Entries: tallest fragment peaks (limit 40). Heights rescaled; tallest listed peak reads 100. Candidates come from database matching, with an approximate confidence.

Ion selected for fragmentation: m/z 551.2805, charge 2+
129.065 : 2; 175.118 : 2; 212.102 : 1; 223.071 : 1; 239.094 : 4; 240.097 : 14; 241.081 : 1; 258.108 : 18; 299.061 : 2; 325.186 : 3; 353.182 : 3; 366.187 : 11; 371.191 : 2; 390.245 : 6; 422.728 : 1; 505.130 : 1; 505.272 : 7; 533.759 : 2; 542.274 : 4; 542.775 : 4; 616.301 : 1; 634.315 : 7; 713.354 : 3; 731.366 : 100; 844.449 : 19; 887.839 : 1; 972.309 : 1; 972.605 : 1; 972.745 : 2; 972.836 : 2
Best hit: EQLPEDSKR (confidence 0.99)
PTMs: none; Formula: C45H76N14O18; Calculated mass: 1100.5462 Da; Explained intensity: 90%; Backbone bonds with an ion: 6 of 8; Source protein: Dynein heavy chain (SS50377_12114, V6LU11); Protein's organism: Spironucleus salmonicida; Observed mass: 1100.546 Da
Explained peaks:
* 731.366 = y6
* 844.449 = y7
* 258.108 = b2
* 240.097 = b2-18
* 366.187 = y6^2+
* 505.272 = y4
* 634.315 = y5
* 390.245 = y3
* 542.775 = prec-18^2+ iso1
* 542.274 = prec-18^2+
* 713.354 = y6-18
* 353.182 = b3-18
* 175.118 = y1
* 371.191 = b3
* 422.728 = y7^2+
* 241.081 = b2-17
* 616.301 = y5-18

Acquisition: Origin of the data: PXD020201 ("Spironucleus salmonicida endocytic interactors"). Organism of origin: Spironucleus salmonicida. Sample conditions: extract: native anti-HA co-immunoprecipitation eluate. The protease here was trypsin. Measured on Orbitrap Fusion Lumos.